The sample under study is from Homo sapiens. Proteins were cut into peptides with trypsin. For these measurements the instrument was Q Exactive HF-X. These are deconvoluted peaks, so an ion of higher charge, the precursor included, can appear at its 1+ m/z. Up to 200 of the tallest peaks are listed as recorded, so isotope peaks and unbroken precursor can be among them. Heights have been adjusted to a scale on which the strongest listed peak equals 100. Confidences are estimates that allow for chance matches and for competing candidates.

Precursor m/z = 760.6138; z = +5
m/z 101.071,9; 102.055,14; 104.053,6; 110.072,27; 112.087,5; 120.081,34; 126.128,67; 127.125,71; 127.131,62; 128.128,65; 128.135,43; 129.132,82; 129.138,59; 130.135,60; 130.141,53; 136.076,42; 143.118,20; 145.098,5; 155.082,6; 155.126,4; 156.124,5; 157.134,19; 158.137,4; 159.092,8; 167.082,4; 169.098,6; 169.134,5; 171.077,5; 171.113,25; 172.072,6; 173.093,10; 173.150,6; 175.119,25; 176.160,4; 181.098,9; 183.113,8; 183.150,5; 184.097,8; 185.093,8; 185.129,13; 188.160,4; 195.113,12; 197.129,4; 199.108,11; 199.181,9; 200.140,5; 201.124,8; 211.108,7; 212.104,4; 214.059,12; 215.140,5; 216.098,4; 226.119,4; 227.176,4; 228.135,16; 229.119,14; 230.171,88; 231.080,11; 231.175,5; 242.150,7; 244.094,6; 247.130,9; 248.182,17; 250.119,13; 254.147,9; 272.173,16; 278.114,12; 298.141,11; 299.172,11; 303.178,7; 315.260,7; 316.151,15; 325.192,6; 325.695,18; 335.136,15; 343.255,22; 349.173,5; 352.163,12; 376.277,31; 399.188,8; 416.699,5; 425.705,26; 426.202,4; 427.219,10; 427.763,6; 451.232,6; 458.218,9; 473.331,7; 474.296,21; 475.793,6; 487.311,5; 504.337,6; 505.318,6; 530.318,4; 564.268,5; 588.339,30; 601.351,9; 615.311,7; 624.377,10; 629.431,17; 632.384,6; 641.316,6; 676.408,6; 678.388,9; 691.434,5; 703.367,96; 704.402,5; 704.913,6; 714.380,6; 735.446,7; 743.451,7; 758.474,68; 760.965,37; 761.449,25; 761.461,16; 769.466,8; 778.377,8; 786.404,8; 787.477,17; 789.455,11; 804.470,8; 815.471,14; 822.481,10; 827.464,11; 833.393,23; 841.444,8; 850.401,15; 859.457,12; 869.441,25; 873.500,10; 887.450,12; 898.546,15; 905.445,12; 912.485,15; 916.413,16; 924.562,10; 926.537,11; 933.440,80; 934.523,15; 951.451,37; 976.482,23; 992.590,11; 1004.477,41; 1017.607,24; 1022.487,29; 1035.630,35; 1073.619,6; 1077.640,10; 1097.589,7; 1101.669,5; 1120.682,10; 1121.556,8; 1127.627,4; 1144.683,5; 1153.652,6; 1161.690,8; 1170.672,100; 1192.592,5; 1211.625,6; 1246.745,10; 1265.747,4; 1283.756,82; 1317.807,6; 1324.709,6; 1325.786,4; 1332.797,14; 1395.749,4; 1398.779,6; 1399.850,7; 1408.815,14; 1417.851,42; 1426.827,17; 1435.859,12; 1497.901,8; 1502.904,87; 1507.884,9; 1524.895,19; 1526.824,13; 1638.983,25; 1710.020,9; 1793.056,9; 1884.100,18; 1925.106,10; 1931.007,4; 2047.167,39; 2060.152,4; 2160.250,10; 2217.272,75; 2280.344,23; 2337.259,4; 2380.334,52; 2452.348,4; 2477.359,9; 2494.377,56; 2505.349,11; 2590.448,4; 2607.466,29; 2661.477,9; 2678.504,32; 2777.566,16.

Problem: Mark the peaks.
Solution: 101.071 immonium Q; 102.055 immonium E; 104.053 immonium M; 112.087 immonium R-NH3; 126.128 reporter ion; 127.125 reporter ion; 127.131 reporter ion; 128.128 reporter ion; 128.135 reporter ion; 129.132 reporter ion; 129.138 reporter ion; 130.135 reporter ion; 130.141 reporter ion; 136.076 immonium Y; 143.118 int. AV-CO; 145.098 int. TA-CO; 155.082 int. TA-H2O; 157.134 int. AL-CO; 158.137 int. AL-CO M+1; 167.082 int. PS-H2O; 171.113 int. AV; 173.093 int. TA; 175.119 y1; 183.113 int. SL-H2O; 185.093 int. PS; 185.129 int. AL; 200.140 int. LN-CO; 201.124 int. SL; 216.098 int. QD-CO; 228.135 int. LN; 229.119 int. DL; 230.171 cleaved tag; 231.175 cleaved tag M+1; 242.150 int. AVA; 244.094 int. QD; 250.119 int. NY-CO; 272.173 y2; 278.114 int. NY; 298.141 int. SLD-H2O; 299.172 int. ALN; 315.260 a1; 316.151 int. SLD; 335.136 int. NYG; 343.255 b1; 474.296 b2; 487.311 int. EK[TMT6plex]; 588.339 b3; 601.351 int. K[TMT6plex]QD; 629.431 y3; 691.434 int. GIYK[TMT6plex]; 703.367 b4; 758.474 y4; 786.404 b5-CH4SO; 850.401 b5; 873.500 y5; 887.450 b6-CH4SO; 933.440 b6-H2O; 951.451 b6; 1004.477 b7-H2O; 1022.487 b7; 1073.619 y7; 1121.556 b8; 1153.652 y8-NH3; 1170.672 y8; 1192.592 b9; 1265.747 y9-H2O; 1283.756 y9; 1398.779 y10; 1884.100 y12; 2047.167 y13; 2160.250 y14; 2217.272 y15; 2380.334 y16; 2477.359 y17-NH3; 2494.377 y17; 2590.448 y18-NH3; 2607.466 y18; 2661.477 y19-NH3; 2678.504 y19; 2777.566 y20

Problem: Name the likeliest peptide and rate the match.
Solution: [TMT6plex]-LMNDM[Oxidation]TAVALNYGIYK[TMT6plex]QDLPSLDEK[TMT6plex]PR
Confidence: 0.99